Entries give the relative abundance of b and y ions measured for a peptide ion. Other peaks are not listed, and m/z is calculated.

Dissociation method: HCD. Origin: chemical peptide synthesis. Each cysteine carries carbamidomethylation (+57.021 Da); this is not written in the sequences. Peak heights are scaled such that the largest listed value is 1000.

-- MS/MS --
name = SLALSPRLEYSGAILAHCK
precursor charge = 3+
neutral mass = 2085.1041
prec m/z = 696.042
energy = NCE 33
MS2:
Mz 147.113 Int 146 = y1
Mz 201.123 Int 697 = b2
Mz 272.160 Int 347 = b3
Mz 307.143 Int 266 = y2
Mz 444.202 Int 189 = y3
Mz 515.240 Int 196 = y4
Mz 628.324 Int 254 = y5
Mz 741.408 Int 49 = y6
Mz 807.925 Int 179 = y14^2
Mz 851.441 Int 460 = y15^2
Mz 890.491 Int 417 = b17^2
Mz 907.983 Int 437 = y16^2
Mz 943.501 Int 1000 = y17^2
Mz 956.498 Int 50 = y9
Mz 970.507 Int 34 = b18^2
Mz 1345.711 Int 82 = b13

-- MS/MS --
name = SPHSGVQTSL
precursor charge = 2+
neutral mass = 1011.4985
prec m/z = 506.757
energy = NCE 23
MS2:
Mz 110.071 Int 5 = H immonium
Mz 132.102 Int 325 = y1
Mz 185.092 Int 37 = b2
Mz 219.134 Int 1000 = y2
Mz 320.182 Int 375 = y3
Mz 322.151 Int 59 = b3
Mz 347.169 Int 170 = b7^2
Mz 397.693 Int 365 = b8^2
Mz 441.209 Int 753 = b9^2
Mz 448.240 Int 100 = y4
Mz 463.241 Int 13 = y9^2
Mz 466.204 Int 11 = b5
Mz 565.273 Int 289 = b6
Mz 691.362 Int 17 = y7
Mz 693.331 Int 816 = b7
Mz 794.379 Int 903 = b8
Mz 828.421 Int 22 = y8
Mz 881.411 Int 409 = b9

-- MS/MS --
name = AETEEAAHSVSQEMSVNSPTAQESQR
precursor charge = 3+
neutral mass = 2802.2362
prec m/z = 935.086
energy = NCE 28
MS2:
Mz 175.119 Int 91 = y1
Mz 201.087 Int 64 = b2
Mz 303.178 Int 33 = y2
Mz 390.210 Int 76 = y3
Mz 458.728 Int 301 = y8^2
Mz 502.244 Int 115 = y9^2
Mz 513.230 Int 66 = b10^2
Mz 519.252 Int 123 = y4
Mz 620.776 Int 39 = b12^2
Mz 647.311 Int 146 = y5
Mz 685.297 Int 319 = b13^2
Mz 718.348 Int 112 = y6
Mz 750.817 Int 106 = b14^2
Mz 794.333 Int 90 = b15^2
Mz 819.396 Int 105 = y7
Mz 839.353 Int 60 = b8
Mz 916.448 Int 1000 = y8
Mz 944.405 Int 138 = b18^2
Mz 1003.480 Int 355 = y9
Mz 1025.453 Int 178 = b10
Mz 1112.485 Int 117 = b11
Mz 1117.523 Int 512 = y10
Mz 1216.592 Int 107 = y11
Mz 1240.544 Int 82 = b12
Mz 1303.624 Int 153 = y12
Mz 1369.587 Int 180 = b13
Mz 1500.627 Int 132 = b14
Mz 1587.659 Int 40 = b15

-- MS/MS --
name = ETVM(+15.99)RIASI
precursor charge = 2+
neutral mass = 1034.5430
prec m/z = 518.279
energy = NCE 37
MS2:
Mz 132.102 Int 742 = y1
Mz 219.134 Int 1000 = y2
Mz 231.098 Int 146 = b2
Mz 290.171 Int 30 = y3
Mz 330.166 Int 18 = b3
Mz 477.201 Int 14 = b4
Mz 559.356 Int 406 = y5
Mz 633.302 Int 173 = b5
Mz 706.392 Int 456 = y6
Mz 746.387 Int 65 = b6
Mz 805.460 Int 299 = y7
Mz 817.424 Int 113 = b7
Mz 904.456 Int 51 = b8
Mz 906.508 Int 32 = y8

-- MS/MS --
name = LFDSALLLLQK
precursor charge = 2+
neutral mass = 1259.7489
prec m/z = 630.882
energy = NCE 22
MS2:
Mz 147.113 Int 153 = y1
Mz 261.160 Int 609 = b2
Mz 275.171 Int 162 = y2
Mz 376.187 Int 246 = b3
Mz 388.255 Int 260 = y3
Mz 463.219 Int 89 = b4
Mz 501.340 Int 317 = y4
Mz 534.256 Int 131 = b5
Mz 574.340 Int 62 = y10^2
Mz 614.424 Int 270 = y5
Mz 647.340 Int 153 = b6
Mz 727.508 Int 362 = y6
Mz 760.424 Int 230 = b7
Mz 798.545 Int 179 = y7
Mz 873.508 Int 123 = b8
Mz 885.577 Int 256 = y8
Mz 986.592 Int 52 = b9
Mz 1000.604 Int 1000 = y9
Mz 1114.651 Int 44 = b10
Mz 1147.672 Int 126 = y10

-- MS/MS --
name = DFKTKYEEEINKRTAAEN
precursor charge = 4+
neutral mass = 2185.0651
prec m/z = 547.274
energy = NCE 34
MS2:
Mz 133.061 Int 1000 = y1
Mz 262.103 Int 25 = y2
Mz 263.103 Int 125 = b2
Mz 391.198 Int 57 = b3
Mz 392.205 Int 40 = b6^2
Mz 452.236 Int 13 = y8^2
Mz 456.727 Int 45 = b7^2
Mz 492.245 Int 95 = b4
Mz 508.778 Int 14 = y9^2
Mz 521.248 Int 55 = b8^2
Mz 561.290 Int 23 = b13^3
Mz 573.299 Int 14 = y10^2
Mz 585.769 Int 140 = b9^2
Mz 599.299 Int 20 = y15^3
Mz 618.651 Int 106 = b15^3
Mz 637.820 Int 23 = y11^2
Mz 641.997 Int 51 = y16^3
Mz 642.330 Int 327 = b16^3
Mz 661.326 Int 20 = y6
Mz 685.344 Int 204 = b17^3
Mz 699.333 Int 18 = b11^2
Mz 702.342 Int 19 = y12^2
Mz 763.380 Int 18 = b12^2
Mz 783.404 Int 15 = b6
Mz 783.873 Int 17 = y13^2
Mz 847.921 Int 13 = y14^2
Mz 912.446 Int 14 = b7
Mz 927.473 Int 18 = b15^2
Mz 962.992 Int 22 = b16^2
Mz 1041.489 Int 12 = b8
Mz 1170.531 Int 14 = b9

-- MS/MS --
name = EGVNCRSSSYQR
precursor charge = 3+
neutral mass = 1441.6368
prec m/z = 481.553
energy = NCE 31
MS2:
Mz 175.119 Int 135 = y1
Mz 187.071 Int 48 = b2
Mz 233.624 Int 14 = y3^2
Mz 277.140 Int 11 = y4^2
Mz 303.178 Int 84 = y2
Mz 442.223 Int 130 = y7^2
Mz 466.241 Int 124 = y3
Mz 522.238 Int 539 = y8^2
Mz 553.273 Int 220 = y4
Mz 560.213 Int 11 = b5
Mz 570.741 Int 234 = b10^2
Mz 579.259 Int 1000 = y9^2
Mz 628.794 Int 140 = y10^2
Mz 640.305 Int 87 = y5
Mz 657.304 Int 186 = y11^2
Mz 727.337 Int 75 = y6

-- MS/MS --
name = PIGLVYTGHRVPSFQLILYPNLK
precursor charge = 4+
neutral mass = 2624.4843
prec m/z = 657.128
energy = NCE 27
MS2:
Mz 147.113 Int 70 = y1
Mz 211.144 Int 157 = b2
Mz 236.150 Int 12 = y4^2
Mz 260.197 Int 31 = y2
Mz 268.166 Int 35 = b3
Mz 317.682 Int 26 = y5^2
Mz 381.250 Int 50 = b4
Mz 430.766 Int 49 = y7^2
Mz 459.926 Int 27 = b13^3
Mz 471.293 Int 496 = y4
Mz 480.318 Int 45 = b5
Mz 487.308 Int 21 = y8^2
Mz 508.949 Int 30 = b14^3
Mz 547.809 Int 20 = b10^2
Mz 551.635 Int 1000 = b15^3
Mz 589.330 Int 413 = b16^3
Mz 597.343 Int 46 = b11^2
Mz 627.024 Int 72 = b17^3
Mz 634.356 Int 517 = y5
Mz 689.385 Int 65 = b13^2
Mz 744.429 Int 22 = b7
Mz 747.440 Int 830 = y6
Mz 762.920 Int 173 = b14^2
Mz 805.790 Int 108 = y21^3
Mz 826.949 Int 770 = b15^2
Mz 860.524 Int 377 = y7
Mz 883.491 Int 640 = b16^2
Mz 940.033 Int 137 = b17^2
Mz 941.539 Int 34 = y16^2
Mz 973.608 Int 163 = y8
Mz 996.575 Int 42 = b18^2